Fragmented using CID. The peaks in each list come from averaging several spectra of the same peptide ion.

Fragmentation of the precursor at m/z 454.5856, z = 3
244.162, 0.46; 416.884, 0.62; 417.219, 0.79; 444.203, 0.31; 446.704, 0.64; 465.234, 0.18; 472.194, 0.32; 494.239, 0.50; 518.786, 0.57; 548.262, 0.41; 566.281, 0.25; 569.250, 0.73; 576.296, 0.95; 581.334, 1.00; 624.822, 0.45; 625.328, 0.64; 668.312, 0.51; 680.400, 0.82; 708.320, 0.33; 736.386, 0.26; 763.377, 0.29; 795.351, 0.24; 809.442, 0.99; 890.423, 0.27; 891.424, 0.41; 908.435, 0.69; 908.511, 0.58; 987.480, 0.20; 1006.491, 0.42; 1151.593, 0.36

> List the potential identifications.
1. LPN[+0.9840]GAVEVHSLPK | 99%

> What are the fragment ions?
y2 244.16, y12(3+) 416.88, y12(3+) 13C 417.22, int(VEVH) 465.23, b10-H2O(2+) 494.24, y10(2+) 518.79, int(PN[+0.9840]GAVE) 569.25, y11(2+) 576.30, y5 581.33, y12(2+) 624.82, y12(2+) 13C 625.33, y6 680.40, y7 809.44, y8 908.51, b10-H2O 987.48, y11 1151.59